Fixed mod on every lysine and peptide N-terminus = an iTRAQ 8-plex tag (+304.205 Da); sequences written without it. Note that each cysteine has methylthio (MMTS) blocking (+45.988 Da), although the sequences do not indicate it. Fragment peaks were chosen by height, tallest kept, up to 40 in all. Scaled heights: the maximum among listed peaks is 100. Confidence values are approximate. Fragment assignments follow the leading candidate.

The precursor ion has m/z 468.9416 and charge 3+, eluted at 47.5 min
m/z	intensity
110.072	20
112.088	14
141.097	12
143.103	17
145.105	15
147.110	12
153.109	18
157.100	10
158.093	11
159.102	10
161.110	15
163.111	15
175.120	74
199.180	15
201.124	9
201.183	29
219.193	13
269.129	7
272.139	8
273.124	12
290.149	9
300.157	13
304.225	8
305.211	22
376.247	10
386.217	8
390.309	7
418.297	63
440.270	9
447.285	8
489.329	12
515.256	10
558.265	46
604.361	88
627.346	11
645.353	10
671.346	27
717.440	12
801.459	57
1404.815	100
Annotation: 175.120 = y1 | 290.149 = y2 | 801.459 = y6 | 418.297 = b1 | 489.329 = b2 | 604.361 = b3 | 717.440 = b4 | 158.093 = y1-NH3 | 272.139 = y2-H2O | 273.124 = y2-NH3 | 558.265 = y4-NH3 | 671.346 = y5-NH3 | 390.309 = a1 | 1404.815 = precursor | 300.157 = int. ADL | 112.088 = Imm-R-NH3 | 305.211 = tag ion
Suggested sequence: LADLIERDR
Conf.: 0.99
PTMs: only the fixed ones
Mass error: -0.7 ppm
Share of listed intensity explained: 66%
Cleavages seen: 6 of 8
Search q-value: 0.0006

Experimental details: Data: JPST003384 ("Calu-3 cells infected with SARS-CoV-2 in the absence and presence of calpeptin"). In terms of species, the sample is from Homo sapiens. Recorded for this sample: strain: Calu-3; material: cells. Protease for the digest: trypsin. Acquisition instrument: TripleTOF 5600.